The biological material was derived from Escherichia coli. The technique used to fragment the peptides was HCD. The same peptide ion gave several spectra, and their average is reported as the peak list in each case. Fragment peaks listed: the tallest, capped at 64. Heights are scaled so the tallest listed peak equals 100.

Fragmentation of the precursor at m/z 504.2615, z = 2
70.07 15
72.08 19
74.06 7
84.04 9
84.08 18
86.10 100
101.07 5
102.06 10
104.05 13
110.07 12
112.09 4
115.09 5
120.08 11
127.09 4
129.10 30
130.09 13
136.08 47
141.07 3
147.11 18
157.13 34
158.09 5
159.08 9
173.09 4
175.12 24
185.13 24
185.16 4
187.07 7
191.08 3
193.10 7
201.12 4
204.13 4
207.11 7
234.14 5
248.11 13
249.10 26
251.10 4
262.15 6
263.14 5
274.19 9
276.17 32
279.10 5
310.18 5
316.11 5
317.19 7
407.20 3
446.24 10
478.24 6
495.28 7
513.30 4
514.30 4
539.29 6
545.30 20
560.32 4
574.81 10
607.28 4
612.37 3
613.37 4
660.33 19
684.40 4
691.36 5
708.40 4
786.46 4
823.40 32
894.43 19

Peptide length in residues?
9 amino acid residues.

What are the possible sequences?
IAYN[Deamidated]VEAAR
Reliability: confident

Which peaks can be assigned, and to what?
175.12 is y1, 317.19 is y3, 446.24 is y4, 545.30 is y5, 660.33 is y6, 823.40 is y7, 894.43 is y8, 185.13 is b2, 158.09 is y1-NH3, 157.13 is a2, 251.10 is internal YN[Deamidated]-CO, 279.10 is internal YN[Deamidated], 72.08 is Imm-V, 84.04 is Imm-E-H2O, 86.10 is Imm-L/I, 102.06 is Imm-E, 112.09 is Imm-R-NH3, 136.08 is Imm-Y

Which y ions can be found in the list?
y1, y3, y4, y5, y6, y7 and y8.

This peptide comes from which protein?
DNA-directed RNA polymerase subunit alpha (rpoA, P0A7Z4), residues 183 to 191.

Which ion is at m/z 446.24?
mz=446.24; ion=y4; description=the last 4 residues (EAAR), charge 1+

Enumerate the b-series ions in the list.
b2.